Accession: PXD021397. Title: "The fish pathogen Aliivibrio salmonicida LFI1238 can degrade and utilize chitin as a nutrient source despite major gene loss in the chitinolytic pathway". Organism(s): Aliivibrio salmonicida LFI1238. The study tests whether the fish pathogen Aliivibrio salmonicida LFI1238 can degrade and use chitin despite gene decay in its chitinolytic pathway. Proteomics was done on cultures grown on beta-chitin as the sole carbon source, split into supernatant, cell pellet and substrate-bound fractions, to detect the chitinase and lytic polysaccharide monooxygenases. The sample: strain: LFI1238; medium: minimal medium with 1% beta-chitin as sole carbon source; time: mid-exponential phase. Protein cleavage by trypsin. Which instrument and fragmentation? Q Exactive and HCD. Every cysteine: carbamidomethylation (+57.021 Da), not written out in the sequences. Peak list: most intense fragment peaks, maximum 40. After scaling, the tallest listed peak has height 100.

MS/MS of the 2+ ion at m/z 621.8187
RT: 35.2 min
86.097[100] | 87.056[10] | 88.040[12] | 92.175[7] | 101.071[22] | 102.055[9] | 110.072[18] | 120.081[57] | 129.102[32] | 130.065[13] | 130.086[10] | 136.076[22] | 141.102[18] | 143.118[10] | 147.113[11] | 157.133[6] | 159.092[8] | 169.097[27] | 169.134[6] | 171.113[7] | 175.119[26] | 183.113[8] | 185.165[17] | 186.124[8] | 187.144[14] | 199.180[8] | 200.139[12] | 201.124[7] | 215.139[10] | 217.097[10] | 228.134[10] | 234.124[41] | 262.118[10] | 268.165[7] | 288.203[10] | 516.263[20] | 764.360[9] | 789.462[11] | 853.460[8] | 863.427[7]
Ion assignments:
86.097	imm. L/I
87.056	a1
101.071	imm. Q
120.081	imm. F
175.119	y1
234.124	a2
262.118	b2
288.203	y2
789.462	y7-CH4SO
853.460	y7
Putative IDs:
- NFQSAM[+15.9949]FILR | 90%
Elemental formula: C56H87N15O15S | Precursor mass error: +0.1 ppm | Intensity explained: 45% | Cleavages seen: 4 of 9 | Protein match: oligopeptidase A (prlC, B6EP81) | Taxon: Aliivibrio salmonicida